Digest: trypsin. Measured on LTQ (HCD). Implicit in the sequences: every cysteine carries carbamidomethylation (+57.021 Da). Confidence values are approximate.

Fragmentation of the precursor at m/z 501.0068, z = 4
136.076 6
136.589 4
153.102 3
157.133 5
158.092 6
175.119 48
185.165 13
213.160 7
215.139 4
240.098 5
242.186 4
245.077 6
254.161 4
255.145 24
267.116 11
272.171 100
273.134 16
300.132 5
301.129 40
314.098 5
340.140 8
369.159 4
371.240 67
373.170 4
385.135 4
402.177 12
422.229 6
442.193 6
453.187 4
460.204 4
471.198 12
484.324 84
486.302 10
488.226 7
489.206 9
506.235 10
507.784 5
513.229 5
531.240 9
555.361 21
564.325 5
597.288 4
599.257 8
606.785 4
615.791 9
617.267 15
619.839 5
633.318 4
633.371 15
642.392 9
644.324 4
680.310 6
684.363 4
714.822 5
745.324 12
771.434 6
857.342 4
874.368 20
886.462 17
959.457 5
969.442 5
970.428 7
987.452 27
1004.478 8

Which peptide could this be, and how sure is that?
HYTSQQELKDESALVPR (high, 99%)

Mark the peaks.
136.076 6 Imm-Y
136.589 4 y2^2
153.102 3 n/a
157.133 5 n/a
158.092 6 y1-NH3
175.119 48 y1
185.165 13 int. LV-CO
213.160 7 int. LV
215.139 4 n/a
240.098 5 n/a
242.186 4 int. LK
245.077 6 int. DE
254.161 4 y2-H2O
255.145 24 y2-NH3
267.116 11 n/a
272.171 100 y2
273.134 16 a2
300.132 5 b5-H2O^2
301.129 40 b2
314.098 5 n/a
340.140 8 n/a
369.159 4 n/a
371.240 67 y3
373.170 4 b6^2
385.135 4 n/a
402.177 12 b3
422.229 6 n/a
442.193 6 n/a
453.187 4 n/a
460.204 4 int. KDES
471.198 12 b4-H2O
484.324 84 y4
486.302 10 n/a
488.226 7 n/a
489.206 9 b4
506.235 10 n/a
507.784 5 y9^2
513.229 5 n/a
531.240 9 n/a
555.361 21 y5
564.325 5 y10^2
597.288 4 n/a
599.257 8 b5-H2O
606.785 4 b10-H2O^2
615.791 9 b10^2
617.267 15 b5
619.839 5 y11-H2O^2
633.318 4 n/a
633.371 15 n/a
642.392 9 y6
644.324 4 n/a
680.310 6 b11^2
684.363 4 y12-NH3^2
714.822 5 b12-H2O^2
745.324 12 b6
771.434 6 y7
857.342 4 b7-NH3
874.368 20 b7
886.462 17 y8
959.457 5 a8
969.442 5 b8-H2O
970.428 7 b8-NH3
987.452 27 b8
1004.478 8 n/a

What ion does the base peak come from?
m/z 272.171: y2, the last 2 residues (PR), charge 1+.

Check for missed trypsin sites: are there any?
n = 1; after K9.

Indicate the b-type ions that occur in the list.
b2, b3, b4, b5, b6, b7, b8, b10 and b11.